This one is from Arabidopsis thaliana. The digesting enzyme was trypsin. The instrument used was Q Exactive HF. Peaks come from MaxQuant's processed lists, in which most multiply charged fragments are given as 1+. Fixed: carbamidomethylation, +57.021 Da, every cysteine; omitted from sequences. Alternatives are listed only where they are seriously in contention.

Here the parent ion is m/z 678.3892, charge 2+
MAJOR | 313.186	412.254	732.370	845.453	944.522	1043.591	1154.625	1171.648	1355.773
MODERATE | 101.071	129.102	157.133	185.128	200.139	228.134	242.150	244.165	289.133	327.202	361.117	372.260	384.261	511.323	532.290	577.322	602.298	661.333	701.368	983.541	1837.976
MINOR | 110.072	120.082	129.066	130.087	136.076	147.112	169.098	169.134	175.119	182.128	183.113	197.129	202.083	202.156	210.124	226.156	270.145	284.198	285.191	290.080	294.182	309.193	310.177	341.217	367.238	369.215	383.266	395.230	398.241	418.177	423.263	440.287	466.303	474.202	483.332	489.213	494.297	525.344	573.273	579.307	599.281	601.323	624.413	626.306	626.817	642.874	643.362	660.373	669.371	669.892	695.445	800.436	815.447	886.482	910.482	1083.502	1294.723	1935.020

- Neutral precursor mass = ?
  It comes to 1354.764 Da, via (m/z − 1.00728) × 2.

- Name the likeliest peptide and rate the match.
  {"ALQVVLAECKPK": "99%"}

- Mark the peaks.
  y1+ (147.11); y2+ (244.17); y3+ (372.26); y4+ (532.29); y5+ (661.33); y6+ (732.37); y7+ (845.45); y8+ (944.52); y9+ (1043.59); y10+ (1171.65); y11++ (642.87); b2+ (185.13); b3+ (313.19); b4+ (412.25); b5+ (511.32); b6+ (624.41); b7+ (695.45); y1-H2O+ (129.10); y1-NH3+ (130.09); y2-H2O+ (226.16); y10-NH3+ (1154.63); y10-H2O++ (577.32); b4-NH3+ (395.23); b5-NH3+ (494.30); a2+ (157.13); a3+ (285.19); a4+ (384.26); a5+ (483.33); p+ (1355.77); internal QV-CO (200.14); internal QV (228.13); internal LQ (242.15); internal VLA (284.20); internal CK (289.13); internal EC (290.08); internal QVV (327.20); internal LQV (341.22); internal AEC (361.12); internal VVLA (383.27); internal ECK (418.18); internal LQVV (440.29); internal LAEC (474.20); internal AECK (489.21); imm. Q (101.07)

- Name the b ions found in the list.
  b2, b3, b4, b5, b6 and b7.

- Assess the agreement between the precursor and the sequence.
  m/z (calc) = 678.3894; error = -0.3 ppm.

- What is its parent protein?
  ERBB-3 BINDING PROTEIN 1 (EBP1, Q96327), residues 33 to 44.